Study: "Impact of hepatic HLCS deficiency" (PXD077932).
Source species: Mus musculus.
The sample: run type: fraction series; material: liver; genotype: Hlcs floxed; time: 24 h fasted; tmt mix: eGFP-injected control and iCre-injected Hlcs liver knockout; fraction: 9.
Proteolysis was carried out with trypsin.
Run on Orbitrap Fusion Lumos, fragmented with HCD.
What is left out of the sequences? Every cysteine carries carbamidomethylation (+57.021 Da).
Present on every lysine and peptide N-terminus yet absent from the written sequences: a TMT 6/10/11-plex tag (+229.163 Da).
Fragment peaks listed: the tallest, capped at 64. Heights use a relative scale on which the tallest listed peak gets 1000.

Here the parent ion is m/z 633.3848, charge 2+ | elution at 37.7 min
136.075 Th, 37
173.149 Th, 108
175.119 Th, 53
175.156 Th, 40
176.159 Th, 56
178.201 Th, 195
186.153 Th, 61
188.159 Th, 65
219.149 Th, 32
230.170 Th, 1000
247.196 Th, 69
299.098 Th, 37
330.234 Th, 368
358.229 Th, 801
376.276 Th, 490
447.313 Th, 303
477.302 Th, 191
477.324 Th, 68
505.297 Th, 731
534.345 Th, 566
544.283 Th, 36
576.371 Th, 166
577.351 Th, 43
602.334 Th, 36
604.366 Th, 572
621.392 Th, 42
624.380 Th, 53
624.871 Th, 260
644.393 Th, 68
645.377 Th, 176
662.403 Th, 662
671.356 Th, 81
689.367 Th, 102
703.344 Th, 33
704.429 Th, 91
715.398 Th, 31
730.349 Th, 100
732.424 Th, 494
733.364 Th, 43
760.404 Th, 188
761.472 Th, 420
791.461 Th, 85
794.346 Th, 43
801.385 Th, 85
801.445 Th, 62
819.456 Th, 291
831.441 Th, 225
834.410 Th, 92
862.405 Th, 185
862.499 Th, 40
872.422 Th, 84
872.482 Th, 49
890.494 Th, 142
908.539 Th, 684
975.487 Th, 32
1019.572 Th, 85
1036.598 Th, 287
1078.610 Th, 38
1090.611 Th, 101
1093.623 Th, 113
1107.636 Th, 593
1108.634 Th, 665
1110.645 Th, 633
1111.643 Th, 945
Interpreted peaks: y1 +K 376.276, y2 +A 447.313, y3 +S 534.345, y4 +Q 662.403, y5 +V 761.472, y6 +F 908.539, b1 +Q 358.229, b2 +F 505.297, b3 +V 604.366, b4 +Q 732.424, b5 +S 819.456, b6 +A 890.494, y4-18 644.393, y4-17 645.377, b4-17 715.398, b5-18 801.445, b6-18 872.482, a1 330.234, a2 477.302, a3 576.371, a4 704.429, a5 791.461, a6 862.499, precursor-18^2+ 624.380, precursor-17^2+ 624.871, cleaved tag 230.170
Possible peptides: {"QFVQSAK": "very strong"}
Formula: C52[13C]8H98N12[15N]2O15
Calculated mass: 1264.7545 Da
Explained intensity: 61%
Bonds covered: 6 of 6
Residues whose order the peaks leave open: none